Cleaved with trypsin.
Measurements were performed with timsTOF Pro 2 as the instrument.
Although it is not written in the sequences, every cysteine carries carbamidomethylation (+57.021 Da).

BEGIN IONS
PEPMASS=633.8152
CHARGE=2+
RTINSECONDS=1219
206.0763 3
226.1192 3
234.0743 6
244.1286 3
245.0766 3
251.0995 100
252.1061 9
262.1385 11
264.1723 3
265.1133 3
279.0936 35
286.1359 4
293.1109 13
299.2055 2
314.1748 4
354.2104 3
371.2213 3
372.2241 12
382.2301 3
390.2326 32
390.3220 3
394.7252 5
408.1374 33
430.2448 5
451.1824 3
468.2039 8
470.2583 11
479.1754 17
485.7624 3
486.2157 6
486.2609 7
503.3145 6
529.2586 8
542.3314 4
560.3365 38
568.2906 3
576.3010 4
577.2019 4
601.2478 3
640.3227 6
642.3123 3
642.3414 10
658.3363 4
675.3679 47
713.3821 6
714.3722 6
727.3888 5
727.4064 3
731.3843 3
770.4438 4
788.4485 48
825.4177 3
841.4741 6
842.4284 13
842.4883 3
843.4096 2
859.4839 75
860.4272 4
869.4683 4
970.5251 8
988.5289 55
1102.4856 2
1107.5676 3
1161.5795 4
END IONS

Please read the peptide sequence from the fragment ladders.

Precursor m/z = 633.8152, charge = 2+, neutral mass = 1265.616 Da.

y series, C-terminal end first, starting from the mass of water plus a proton (19.018):
y2 262.1385: +243.1207 = a gap that fits D + K, or G + W, or R + S (order open)
y3 390.2326: +128.0941 = K
y4 503.3145: +113.0819 = L/I
y5 560.3365: +57.0220 = G
y6 675.3679: +115.0314 = tentatively D
y7 788.4485: +113.0806 = L/I
y8 859.4839: +71.0354 = A
y9 988.5289: +129.0450 = E
Gap between the last y ion and the whole peptide (MH+): 278.09 = a gap that fits D + Y, or F + M, or M + M(+15.99) (order open)

b series | from N-terminus | start H+ (1.007):
b2 279.0936: +278.0863 = a gap that fits D + Y, or M + M(+15.99) (order open)
b3 408.1374: +129.0438 = E
b4 479.1754: +71.0380 = A

Putting the steps together: <gap 278.0863>EAL<gap 115.0314>GLK<gap 243.1207>. This is not a full sequence. Each L may be isoleucine.

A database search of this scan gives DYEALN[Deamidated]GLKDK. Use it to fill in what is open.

278.0863 = DY (calculated 278.090)
115.0314 = N[Deamidated] (calculated 115.027)
243.1207 = DK (calculated 243.122)
Whole peptide: calculated 1265.614 Da, measured 1265.616.

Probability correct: 0.99
Interpreted peaks:
262.1385: y(2)
390.2326: y(3)
503.3145: y(4)
560.3365: y(5)
675.3679: y(6)
788.4485: y(7)
394.7252: y(7)(2+)
859.4839: y(8)
430.2448: y(8)(2+)
988.5289: y(9)
576.3010: y(10)(2+)
279.0936: b(2)
408.1374: b(3)
479.1754: b(4)
244.1286: y(2)-H2O
372.2241: y(3)-H2O
542.3314: y(5)-H2O
658.3363: y(6)-NH3
770.4438: y(7)-H2O
841.4741: y(8)-H2O
970.5251: y(9)-H2O
485.7624: y(9)-H2O(2+)
251.0995: a(2)
451.1824: a(4)
286.1359: LN[Deamidated]G internal
293.1109: YE internal
299.2055: GLK internal